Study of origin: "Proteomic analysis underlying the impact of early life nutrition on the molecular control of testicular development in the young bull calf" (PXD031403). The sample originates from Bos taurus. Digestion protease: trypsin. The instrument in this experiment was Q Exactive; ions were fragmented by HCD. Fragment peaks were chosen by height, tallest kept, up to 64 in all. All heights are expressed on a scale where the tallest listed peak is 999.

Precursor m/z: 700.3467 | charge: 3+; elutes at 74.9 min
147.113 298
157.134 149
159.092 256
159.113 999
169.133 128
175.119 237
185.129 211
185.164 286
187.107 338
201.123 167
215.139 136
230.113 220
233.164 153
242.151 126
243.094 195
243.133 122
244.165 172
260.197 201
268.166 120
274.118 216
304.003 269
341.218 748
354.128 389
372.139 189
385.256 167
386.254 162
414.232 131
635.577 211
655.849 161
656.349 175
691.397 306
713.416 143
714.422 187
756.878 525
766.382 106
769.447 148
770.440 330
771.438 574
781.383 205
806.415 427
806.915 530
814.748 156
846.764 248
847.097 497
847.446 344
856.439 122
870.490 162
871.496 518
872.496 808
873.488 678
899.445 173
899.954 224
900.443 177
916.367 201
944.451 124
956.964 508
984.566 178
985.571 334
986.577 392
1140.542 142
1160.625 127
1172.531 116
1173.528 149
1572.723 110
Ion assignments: y1 = 147.113, y2 = 244.165, y3 = 341.218, y11(2+) = 655.849, y13(2+) = 756.878, y14(2+) = 806.415, y15(2+) = 899.445, y16(2+) = 956.964, b2 = 187.107, a2 = 159.113, Imm-W = 159.092, y11(2+) M+1 = 656.349, y14(2+) M+1 = 806.915, y15(2+) M+1 = 899.954
Leading candidate: SVDWVSDWSSRPENIPPK
Est. probability: 90%
Next best: nothing close
Elemental formula: C94H139N25O30; Calculated mass: 2098.0120 Da; Precursor error: +3.0 ppm; Explained intensity: 32%; Bonds covered: 8 of 17; Observed mass: 2098.018 Da; Stretches of unproven order: S1-V2, S6-D7, W8-I15